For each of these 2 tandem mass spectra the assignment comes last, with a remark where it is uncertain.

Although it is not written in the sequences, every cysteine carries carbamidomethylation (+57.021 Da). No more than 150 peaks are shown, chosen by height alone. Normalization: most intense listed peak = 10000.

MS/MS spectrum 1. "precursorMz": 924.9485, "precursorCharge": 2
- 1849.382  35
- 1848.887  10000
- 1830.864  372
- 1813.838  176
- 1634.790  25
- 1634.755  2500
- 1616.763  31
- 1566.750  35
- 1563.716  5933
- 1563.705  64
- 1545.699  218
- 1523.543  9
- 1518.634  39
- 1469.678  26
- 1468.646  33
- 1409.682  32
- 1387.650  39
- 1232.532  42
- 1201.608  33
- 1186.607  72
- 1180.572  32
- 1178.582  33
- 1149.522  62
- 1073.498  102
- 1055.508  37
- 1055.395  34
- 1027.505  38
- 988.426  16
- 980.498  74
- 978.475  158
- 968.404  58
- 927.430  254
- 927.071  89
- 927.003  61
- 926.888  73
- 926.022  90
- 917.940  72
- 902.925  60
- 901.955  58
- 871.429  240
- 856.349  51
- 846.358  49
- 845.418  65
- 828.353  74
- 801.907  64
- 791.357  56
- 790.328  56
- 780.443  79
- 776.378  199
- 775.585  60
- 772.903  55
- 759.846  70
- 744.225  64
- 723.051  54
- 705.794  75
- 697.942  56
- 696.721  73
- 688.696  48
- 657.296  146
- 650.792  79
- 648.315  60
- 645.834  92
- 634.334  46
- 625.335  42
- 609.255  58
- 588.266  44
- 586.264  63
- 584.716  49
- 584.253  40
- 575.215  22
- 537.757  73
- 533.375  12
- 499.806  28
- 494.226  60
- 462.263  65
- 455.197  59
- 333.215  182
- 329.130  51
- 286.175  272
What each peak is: 333.215 = y3 +VSK, 462.263 = y4 +E, 648.315 = y6 +DA, 776.378 = y7 +Q, 978.475 = y9 +AM, 1178.582 = y10 +K[Lactyl], 1563.716 = y13 +PCQ, 1634.755 = y14 +A, 286.175 = b3 +TIA, 871.429 = b7, 1073.498 = b9 +AM, 1387.650 = b12 +QDA, 1545.699 = y13-H2O, 1616.763 = y14-H2O, 1055.508 = b9-H2O, 1848.887 = precursor, 329.130 = internal APC, 586.264 = internal PCQK[Lactyl]
Proposed sequence: TIAPCQK[Lactyl]AMQDAEVSK, about even
Measured neutral mass: 1847.882 Da

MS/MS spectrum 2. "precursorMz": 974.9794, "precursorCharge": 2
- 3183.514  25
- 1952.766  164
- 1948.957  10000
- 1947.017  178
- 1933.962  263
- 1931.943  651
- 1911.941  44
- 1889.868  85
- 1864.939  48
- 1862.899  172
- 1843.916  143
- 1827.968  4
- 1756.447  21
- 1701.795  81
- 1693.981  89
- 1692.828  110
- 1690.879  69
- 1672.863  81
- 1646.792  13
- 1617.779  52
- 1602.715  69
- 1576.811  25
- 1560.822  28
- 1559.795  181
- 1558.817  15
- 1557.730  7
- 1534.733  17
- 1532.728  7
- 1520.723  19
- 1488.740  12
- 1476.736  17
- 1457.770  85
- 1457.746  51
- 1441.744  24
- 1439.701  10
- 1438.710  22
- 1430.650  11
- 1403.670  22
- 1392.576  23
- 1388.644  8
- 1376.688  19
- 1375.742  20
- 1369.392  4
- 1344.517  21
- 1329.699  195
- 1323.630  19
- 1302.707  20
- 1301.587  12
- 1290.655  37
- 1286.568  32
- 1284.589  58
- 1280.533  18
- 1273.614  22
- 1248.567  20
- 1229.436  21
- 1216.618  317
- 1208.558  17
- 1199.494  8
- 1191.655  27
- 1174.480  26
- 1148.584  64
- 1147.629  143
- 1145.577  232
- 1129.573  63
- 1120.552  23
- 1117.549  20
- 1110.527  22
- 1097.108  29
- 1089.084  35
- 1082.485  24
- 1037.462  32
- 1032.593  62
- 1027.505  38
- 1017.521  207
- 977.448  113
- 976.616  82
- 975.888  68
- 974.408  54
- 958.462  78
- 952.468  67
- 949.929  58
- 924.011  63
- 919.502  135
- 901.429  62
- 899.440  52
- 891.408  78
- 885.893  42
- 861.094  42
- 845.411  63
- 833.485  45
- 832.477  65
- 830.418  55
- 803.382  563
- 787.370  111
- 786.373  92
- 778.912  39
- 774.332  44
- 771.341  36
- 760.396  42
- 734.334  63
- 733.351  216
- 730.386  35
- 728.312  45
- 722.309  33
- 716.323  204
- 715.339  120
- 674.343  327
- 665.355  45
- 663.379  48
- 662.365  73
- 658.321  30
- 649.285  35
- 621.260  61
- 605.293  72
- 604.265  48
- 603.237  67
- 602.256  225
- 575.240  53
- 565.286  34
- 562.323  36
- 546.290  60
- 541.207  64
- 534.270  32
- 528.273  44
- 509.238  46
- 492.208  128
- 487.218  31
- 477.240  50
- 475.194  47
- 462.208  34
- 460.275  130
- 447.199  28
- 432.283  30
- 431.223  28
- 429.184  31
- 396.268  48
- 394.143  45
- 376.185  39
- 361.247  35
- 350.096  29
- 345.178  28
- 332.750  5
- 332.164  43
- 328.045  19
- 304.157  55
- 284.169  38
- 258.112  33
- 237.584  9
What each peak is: 546.290 = y4, 674.343 = y5 +Q, 803.382 = y6 +E, 1017.521 = y7 +K[hydroxyisobutyryl], 1145.577 = y8 +Q, 1216.618 = y9 +A, 1329.699 = y10 +L, 665.355 = y10++, 1457.746 = y11 +Q, 1558.817 = y12 +T, 492.208 = b4, 733.351 = b6 +QL, 1403.670 = b11, 1532.728 = b12 +E, 528.273 = y4-H2O, 602.256 = b5-H2O, 603.237 = b5-NH3, 715.339 = b6-H2O, 716.323 = b6-NH3, 786.373 = b7-H2O, 1948.957 = precursor
Proposed sequence: EFNTQLAQK[hydroxyisobutyryl]EQELER, highly likely
Formula: C83H133N23O31
Bonds covered: 10 of 14
From protein: Golgin subfamily A member 4 (Golga4, Q91VW5)
Residues: 2011-2025
Measured neutral mass: 1947.944 Da
Residues the ladder does not order: E1-N3, L13-R15

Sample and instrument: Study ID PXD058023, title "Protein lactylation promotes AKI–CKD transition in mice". The sample comes from Mus musculus. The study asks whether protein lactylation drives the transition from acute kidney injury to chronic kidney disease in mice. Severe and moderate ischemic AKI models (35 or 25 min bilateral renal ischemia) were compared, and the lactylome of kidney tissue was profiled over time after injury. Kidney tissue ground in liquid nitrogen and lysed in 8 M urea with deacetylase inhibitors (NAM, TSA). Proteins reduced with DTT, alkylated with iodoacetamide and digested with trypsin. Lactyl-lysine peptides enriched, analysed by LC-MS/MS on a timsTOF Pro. Proteins were subjected to digestion with trypsin. Instrument = timsTOF Pro. Multiply charged fragments may be listed at their singly charged m/z, since the data were charge-deconvoluted.